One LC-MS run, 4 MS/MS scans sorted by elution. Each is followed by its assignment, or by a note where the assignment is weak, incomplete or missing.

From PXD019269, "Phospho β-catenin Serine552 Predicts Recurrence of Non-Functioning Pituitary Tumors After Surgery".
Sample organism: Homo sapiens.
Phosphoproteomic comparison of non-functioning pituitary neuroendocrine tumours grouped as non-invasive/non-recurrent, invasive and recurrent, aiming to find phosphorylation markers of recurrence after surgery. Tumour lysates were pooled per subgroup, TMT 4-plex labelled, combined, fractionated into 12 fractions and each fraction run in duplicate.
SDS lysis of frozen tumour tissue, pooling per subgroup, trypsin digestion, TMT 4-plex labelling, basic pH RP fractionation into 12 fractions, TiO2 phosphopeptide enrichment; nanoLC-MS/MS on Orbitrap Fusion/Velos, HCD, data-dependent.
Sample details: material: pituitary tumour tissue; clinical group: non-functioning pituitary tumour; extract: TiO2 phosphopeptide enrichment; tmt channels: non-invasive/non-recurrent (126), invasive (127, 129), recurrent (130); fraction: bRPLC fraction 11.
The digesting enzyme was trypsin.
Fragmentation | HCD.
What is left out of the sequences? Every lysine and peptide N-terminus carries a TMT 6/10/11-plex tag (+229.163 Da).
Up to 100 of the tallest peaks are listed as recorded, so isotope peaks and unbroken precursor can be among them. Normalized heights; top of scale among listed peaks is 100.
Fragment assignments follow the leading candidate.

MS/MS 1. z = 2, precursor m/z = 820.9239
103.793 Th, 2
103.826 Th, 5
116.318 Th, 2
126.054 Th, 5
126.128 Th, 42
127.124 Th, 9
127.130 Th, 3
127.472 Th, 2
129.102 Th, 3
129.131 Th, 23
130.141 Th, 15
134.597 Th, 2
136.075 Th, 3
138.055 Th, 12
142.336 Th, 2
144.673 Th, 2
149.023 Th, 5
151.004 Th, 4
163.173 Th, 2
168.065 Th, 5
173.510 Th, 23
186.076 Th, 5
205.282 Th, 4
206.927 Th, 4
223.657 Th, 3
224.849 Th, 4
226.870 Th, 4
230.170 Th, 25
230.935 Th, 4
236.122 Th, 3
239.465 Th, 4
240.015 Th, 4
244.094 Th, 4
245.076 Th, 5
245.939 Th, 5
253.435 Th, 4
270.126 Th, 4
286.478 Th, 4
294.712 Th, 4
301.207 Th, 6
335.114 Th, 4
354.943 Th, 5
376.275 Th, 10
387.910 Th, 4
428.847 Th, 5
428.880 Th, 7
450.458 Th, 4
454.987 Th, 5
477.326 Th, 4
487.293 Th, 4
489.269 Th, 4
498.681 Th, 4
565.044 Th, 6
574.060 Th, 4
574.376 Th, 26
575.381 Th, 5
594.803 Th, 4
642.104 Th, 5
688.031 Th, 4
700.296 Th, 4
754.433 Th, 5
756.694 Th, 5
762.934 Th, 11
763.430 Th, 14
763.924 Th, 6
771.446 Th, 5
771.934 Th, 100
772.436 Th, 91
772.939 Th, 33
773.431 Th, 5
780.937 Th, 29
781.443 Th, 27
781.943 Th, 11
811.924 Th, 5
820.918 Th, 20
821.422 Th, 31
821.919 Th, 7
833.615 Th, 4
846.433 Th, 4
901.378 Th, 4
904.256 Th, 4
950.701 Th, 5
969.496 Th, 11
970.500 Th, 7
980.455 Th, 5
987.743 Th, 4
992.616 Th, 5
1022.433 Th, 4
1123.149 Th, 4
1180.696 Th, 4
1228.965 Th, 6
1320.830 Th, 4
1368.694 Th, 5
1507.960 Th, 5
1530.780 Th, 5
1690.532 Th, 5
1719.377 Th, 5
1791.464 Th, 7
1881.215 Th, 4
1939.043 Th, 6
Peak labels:
376.28,y1
477.33,y2
574.38,y3
301.21,b1
771.45,y5-H3PO4
969.50,b8-H3PO4
771.93,parent-H3PO4 2+
811.92,parent-H2O 2+
230.17,intact tag
126.13,tag reporter
127.12,tag reporter
127.13,tag reporter
129.13,tag reporter
130.14,tag reporter
575.38,y3 isotope
772.44,parent-H3PO4 2+ isotope
772.94,parent-H3PO4 2+ 2nd isotope
970.50,b8-H3PO4 isotope
Putative peptide: AQGGQTQS[Phospho]PTK
Match probability: 85%
Other contenders: AQGGQT[Phospho]QSPTK (15%)
Modified residues: phosphorylation on S8 | Elemental formula: C60[13C]8H116N17[15N]2O25P | Monoisotopic mass: 1639.8336 Da | From protein: Adenylyl cyclase-associated protein 2 (CAP2, P40123) | Order taken from the database: Q2-S8

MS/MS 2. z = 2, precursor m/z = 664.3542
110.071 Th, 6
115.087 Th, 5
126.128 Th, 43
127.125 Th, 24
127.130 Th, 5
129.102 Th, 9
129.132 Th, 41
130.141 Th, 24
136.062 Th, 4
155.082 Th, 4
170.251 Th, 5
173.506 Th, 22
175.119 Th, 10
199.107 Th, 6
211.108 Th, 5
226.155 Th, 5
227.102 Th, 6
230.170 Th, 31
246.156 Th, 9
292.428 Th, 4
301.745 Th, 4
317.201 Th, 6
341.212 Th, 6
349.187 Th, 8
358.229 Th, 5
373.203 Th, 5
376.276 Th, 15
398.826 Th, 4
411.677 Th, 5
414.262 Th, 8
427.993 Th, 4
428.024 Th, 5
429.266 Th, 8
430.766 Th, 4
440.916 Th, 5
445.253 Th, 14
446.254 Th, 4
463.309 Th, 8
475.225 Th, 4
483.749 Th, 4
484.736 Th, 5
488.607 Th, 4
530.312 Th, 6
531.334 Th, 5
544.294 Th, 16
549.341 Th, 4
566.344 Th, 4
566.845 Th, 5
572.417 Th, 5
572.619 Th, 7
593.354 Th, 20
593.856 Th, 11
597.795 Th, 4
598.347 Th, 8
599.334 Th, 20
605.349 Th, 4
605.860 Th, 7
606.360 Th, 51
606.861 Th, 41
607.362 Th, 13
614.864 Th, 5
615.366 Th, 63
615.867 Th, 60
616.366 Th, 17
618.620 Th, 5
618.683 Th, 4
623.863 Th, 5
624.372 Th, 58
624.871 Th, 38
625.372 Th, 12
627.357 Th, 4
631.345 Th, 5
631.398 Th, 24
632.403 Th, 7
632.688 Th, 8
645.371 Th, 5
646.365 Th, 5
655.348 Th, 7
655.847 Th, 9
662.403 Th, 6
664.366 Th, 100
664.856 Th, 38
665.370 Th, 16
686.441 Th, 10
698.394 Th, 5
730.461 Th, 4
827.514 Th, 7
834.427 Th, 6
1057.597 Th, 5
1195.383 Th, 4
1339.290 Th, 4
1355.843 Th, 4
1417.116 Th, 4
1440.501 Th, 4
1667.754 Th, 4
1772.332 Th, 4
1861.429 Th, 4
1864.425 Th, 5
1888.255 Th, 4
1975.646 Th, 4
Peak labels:
376.28,y1
463.31,y2
631.40,y4
358.23,b1
429.27,b2
530.31,b3
599.33,b4-H3PO4
615.37,parent-H3PO4 2+
655.35,parent-H2O 2+
655.85,parent-NH3 2+
230.17,intact tag
126.13,tag reporter
127.13,tag reporter
127.13,tag reporter
129.13,tag reporter
130.14,tag reporter
615.87,parent-H3PO4 2+ isotope
616.37,parent-H3PO4 2+ 2nd isotope
632.40,y4 isotope
Putative peptide: QATS[Phospho]PASK
Match probability: 98%
Modified residues: phosphorylation on S4 | Elemental formula: C48[13C]8H97N12[15N]2O20P | Monoisotopic mass: 1326.6950 Da | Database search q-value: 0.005 | From protein: Nucleolar transcription factor 1 (UBTF, P17480) | Order taken from the database: P5-A6

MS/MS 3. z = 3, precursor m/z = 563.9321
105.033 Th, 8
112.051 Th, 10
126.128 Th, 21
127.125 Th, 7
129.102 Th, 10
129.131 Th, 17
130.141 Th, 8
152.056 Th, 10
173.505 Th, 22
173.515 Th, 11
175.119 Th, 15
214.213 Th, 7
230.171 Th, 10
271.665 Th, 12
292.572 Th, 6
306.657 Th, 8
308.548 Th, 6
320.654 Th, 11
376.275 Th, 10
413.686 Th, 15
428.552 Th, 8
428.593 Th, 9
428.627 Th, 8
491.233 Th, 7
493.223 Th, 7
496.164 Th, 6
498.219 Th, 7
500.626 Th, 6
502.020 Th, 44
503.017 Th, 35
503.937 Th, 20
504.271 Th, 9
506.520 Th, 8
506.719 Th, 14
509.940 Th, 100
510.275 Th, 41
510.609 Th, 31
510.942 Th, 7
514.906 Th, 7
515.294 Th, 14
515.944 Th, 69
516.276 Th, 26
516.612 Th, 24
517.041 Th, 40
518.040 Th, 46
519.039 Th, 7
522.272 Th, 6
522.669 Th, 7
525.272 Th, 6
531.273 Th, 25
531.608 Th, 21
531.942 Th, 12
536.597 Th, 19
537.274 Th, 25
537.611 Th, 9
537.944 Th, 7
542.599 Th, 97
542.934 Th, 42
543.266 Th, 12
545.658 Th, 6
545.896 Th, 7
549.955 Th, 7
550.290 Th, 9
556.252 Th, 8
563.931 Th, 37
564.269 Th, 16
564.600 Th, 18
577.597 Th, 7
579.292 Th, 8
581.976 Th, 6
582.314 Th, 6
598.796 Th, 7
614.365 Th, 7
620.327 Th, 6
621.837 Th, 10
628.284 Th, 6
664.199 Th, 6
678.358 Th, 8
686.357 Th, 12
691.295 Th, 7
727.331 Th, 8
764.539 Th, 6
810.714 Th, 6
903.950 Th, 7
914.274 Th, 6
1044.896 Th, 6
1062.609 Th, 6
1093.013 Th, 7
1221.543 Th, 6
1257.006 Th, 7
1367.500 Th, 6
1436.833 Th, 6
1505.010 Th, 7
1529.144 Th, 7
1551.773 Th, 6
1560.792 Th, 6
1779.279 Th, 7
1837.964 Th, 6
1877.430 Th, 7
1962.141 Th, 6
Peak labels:
175.12,y1
579.29,y5
678.36,y6
320.65,b3 2+
413.69,b5 2+
506.72,b7 2+
556.25,b8 2+
628.28,b10 2+
515.29,y5-CH4SO
614.37,y6-CH4SO
271.67,b3-H3PO4 2+
531.27,parent-H3PO4 3+
542.60,parent-CH4SO 3+
563.93,parent 3+
230.17,intact tag
126.13,tag reporter
127.13,tag reporter
129.13,tag reporter
130.14,tag reporter
531.61,parent-H3PO4 3+ isotope
531.94,parent-H3PO4 3+ 2nd isotope
542.93,parent-CH4SO 3+ isotope
543.27,parent-CH4SO 3+ 2nd isotope
564.27,parent 3+ isotope
564.60,parent 3+ 2nd isotope
Putative peptide: SRS[Phospho]GEGEVSGLM[Oxidation]R
Match probability: 50%
Other contenders: S[Phospho]RSGEGEVSGLM[Oxidation]R (40%)
From protein: Transcription intermediary factor 1-beta (TRIM28, Q13263)

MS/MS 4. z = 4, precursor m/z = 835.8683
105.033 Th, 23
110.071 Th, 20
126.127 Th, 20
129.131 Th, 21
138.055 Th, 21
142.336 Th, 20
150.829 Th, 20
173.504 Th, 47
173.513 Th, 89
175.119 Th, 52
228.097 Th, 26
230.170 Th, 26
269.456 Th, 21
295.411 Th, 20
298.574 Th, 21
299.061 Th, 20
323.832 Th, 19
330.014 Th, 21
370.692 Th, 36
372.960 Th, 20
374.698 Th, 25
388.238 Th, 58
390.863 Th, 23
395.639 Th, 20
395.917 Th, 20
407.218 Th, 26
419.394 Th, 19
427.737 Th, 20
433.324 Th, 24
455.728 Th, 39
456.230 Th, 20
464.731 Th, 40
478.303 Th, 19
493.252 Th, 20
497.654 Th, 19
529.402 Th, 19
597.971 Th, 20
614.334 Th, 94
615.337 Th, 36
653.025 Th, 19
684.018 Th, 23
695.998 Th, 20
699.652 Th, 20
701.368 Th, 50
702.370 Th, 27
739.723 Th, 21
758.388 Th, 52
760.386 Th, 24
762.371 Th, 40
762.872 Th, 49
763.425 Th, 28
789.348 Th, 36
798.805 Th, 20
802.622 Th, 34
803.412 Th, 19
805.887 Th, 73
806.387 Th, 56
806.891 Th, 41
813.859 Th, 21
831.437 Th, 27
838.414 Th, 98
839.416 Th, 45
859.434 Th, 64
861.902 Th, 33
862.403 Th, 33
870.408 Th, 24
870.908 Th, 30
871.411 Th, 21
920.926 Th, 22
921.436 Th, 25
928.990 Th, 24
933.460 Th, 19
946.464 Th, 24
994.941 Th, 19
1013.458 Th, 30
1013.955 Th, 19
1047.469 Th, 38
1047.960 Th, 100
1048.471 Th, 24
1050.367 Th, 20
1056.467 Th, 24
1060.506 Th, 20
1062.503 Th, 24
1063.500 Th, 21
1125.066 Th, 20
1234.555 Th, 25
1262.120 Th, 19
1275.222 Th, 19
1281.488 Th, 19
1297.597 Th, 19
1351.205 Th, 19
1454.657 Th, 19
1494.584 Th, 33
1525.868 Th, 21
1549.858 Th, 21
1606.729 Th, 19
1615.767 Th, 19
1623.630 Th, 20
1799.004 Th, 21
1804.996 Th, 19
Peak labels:
175.12,y1
838.41,y7
1062.50,y9
762.37,y13 2+
805.89,y14 2+
870.41,y15 2+
920.93,y16 2+
388.24,b2
614.33,b4
701.37,b5
758.39,b6
859.43,b7
946.46,b8
861.90,y15-NH3 2+
1013.46,y18-NH3 2+
1056.47,y19-H3PO4 2+
831.44,a7
110.07,imm H
230.17,intact tag
126.13,tag reporter
129.13,tag reporter
615.34,b4 isotope
702.37,b5 isotope
762.87,y13 2+ isotope
806.39,y14 2+ isotope
806.89,y14 2+ 2nd isotope
839.42,y7 isotope
862.40,y15-NH3 2+ isotope
870.91,y15 2+ isotope
871.41,y15 2+ 2nd isotope
1013.96,y18-NH3 2+ isotope
1063.50,y9 isotope
Putative peptide: GTPESGTSGQS[Phospho]SDTESGYLQSHPQHSVDR
Match probability: 45%
Other contenders: GTPESGTSGQSS[Phospho]DTESGYLQSHPQHSVDR (35%); GTPESGTS[Phospho]GQSSDTESGYLQSHPQHSVDR (15%)
From protein: Zinc finger and BTB domain-containing protein 20 (ZBTB20, Q9HC78)